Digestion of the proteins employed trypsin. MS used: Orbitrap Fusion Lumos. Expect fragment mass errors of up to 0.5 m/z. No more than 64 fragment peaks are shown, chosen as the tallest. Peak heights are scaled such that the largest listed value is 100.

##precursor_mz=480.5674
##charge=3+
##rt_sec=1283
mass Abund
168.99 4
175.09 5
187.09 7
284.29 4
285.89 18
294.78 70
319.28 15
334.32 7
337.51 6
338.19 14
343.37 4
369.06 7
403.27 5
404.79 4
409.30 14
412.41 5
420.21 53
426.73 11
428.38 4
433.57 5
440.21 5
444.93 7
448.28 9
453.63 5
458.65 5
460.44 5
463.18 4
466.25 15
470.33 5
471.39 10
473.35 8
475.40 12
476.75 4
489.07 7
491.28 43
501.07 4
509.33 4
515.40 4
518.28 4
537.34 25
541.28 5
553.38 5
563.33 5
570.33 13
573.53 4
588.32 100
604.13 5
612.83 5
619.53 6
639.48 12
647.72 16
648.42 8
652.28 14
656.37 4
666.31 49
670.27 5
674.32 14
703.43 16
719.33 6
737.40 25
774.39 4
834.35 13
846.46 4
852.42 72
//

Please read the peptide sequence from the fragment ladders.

The precursor has m/z 480.5674 and charge 3+, which gives a neutral mass of 1438.680 Da.

y-ion ladder, read starting at the C-terminus, from H2O plus a proton (19.018):
y1 175.09: +156.07 = R
y3 319.28: +144.19 = a gap consistent with G + S
y4 420.21: +100.93 = T
y5 491.28: +71.07 = A
y6 588.32: +97.04 = P
y7 703.43: +115.11 = D
y8 774.39: +70.96 = A
From the final y ion to the full peptide (MH+): 665.30 = an unread stretch

Stepping through the b ions from the N-terminus, beginning from a proton (1.007):
b ion 338.19: +337.18 = an unread stretch
b ion 409.30: +71.11 = A
b ion 466.25: +56.95 = G
b ion 537.34: +71.09 = A
b ion 666.31: +128.97 = E
b ion 737.40: +71.09 = A
b ion 852.42: +115.02 = D

Reading, N- to C-terminus: <gap 337.18>AGAEADPAT<gap 144.19>R (unresolved stretches are given as masses).

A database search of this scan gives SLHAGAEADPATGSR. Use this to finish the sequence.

SLH weighs 337.175, for the gap of 337.18.
GS weighs 144.053, for the gap of 144.19.
Its calculated mass is 1438.680 Da, and the precursor gives 1438.680.

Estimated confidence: 0.99
Annotated peaks:
588.32	y6
852.42	b9
294.78	y6++
420.21	y4
666.31	b7
491.28	y5
537.34	b6
737.40	b8
703.43	y7
319.28	y3
466.25	b5
338.19	b3
409.30	b4
570.33	y6-H2O
834.35	b9-H2O
475.40	b10++
426.73	b9++
448.28	b5-H2O
473.35	y5-H2O
719.33	b8-H2O
175.09	y1
774.39	y8